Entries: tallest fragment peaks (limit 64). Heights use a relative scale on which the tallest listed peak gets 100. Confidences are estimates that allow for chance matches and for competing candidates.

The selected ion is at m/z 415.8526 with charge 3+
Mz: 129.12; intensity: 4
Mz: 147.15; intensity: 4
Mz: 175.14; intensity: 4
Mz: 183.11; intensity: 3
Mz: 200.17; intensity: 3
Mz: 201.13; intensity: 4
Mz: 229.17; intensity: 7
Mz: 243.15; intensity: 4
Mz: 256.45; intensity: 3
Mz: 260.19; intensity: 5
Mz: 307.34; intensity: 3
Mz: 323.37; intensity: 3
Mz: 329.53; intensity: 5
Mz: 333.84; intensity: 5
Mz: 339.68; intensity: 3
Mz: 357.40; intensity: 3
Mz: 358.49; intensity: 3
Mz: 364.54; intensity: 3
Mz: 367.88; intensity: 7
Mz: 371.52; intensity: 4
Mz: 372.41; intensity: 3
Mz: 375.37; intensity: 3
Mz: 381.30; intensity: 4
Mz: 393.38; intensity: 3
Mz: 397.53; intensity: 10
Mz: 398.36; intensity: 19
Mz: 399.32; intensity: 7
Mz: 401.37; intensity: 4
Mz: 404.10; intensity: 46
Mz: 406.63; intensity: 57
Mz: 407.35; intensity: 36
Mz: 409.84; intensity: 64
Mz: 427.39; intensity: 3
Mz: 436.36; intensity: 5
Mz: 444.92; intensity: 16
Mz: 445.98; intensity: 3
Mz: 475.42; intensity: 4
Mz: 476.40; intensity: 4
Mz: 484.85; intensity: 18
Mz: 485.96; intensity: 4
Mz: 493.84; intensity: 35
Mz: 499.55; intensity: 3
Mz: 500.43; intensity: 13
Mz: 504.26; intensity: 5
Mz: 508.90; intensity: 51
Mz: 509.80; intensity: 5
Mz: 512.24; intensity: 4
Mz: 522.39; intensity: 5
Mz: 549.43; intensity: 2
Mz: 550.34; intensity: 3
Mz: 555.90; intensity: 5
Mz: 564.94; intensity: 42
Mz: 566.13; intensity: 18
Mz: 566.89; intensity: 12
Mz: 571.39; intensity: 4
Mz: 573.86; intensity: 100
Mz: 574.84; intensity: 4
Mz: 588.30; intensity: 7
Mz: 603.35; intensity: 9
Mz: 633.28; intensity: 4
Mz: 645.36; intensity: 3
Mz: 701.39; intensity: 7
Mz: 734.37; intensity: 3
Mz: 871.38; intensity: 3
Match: VC[Carbamidomethyl]DHTEEVEK 98%
Mods: carbamidomethylation on C2; Formula: C50H80N14O21S; Precursor error: +1.3 ppm; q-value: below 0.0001; Neutral mass: 1244.536 Da; Order not fixed by the main ion series: D3-H4, E7-E9
Peak identities:
* 147.15 = y1
* 504.26 = y4
* 633.28 = y5
* 734.37 = y6
* 493.84 = y8++
* 573.86 = y9++
* 260.19 = b2
* 512.24 = b4
* 550.34 = b9++
* 484.85 = y8-H2O++
* 564.94 = y9-H2O++
* 409.84 = parent-H2O+++

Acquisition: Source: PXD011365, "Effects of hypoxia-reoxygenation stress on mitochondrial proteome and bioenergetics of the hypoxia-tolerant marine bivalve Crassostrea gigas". Sampled organism(s): Magallana gigas. Recorded for this sample: material: gill mitochondria; extract: phosphoprotein-enriched mitochondrial proteins. Digestion of the proteins employed trypsin. MS2 resolution: low (0.5 m/z tolerance).